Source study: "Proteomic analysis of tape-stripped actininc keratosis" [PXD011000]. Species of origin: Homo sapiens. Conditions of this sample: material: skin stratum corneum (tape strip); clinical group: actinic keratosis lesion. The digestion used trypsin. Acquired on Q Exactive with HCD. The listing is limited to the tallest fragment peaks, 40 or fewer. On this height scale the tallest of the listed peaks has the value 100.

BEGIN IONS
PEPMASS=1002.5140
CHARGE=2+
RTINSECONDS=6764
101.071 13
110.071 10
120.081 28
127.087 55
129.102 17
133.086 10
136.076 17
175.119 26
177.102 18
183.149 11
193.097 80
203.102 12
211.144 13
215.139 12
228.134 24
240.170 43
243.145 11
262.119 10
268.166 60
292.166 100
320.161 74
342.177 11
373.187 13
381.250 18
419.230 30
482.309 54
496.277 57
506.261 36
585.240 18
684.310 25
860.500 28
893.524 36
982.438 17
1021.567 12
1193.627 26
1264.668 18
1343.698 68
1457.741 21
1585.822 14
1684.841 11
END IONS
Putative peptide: [Carbamidomethyl]-YVVQNPEQEPLSQFLR
Probability: 0.35
Identified fragments: 101.071 -> immonium Q, 120.081 -> immonium F, 136.076 -> immonium Y, 175.119 -> y1, 183.149 -> PL-CO internal, 193.097 -> a1, 211.144 -> PL internal, 228.134 -> VQ internal, 292.166 -> a2, 320.161 -> b2, 342.177 -> VQN internal, 419.230 -> b3, 860.500 -> y7, 1343.698 -> y11, 1457.741 -> y12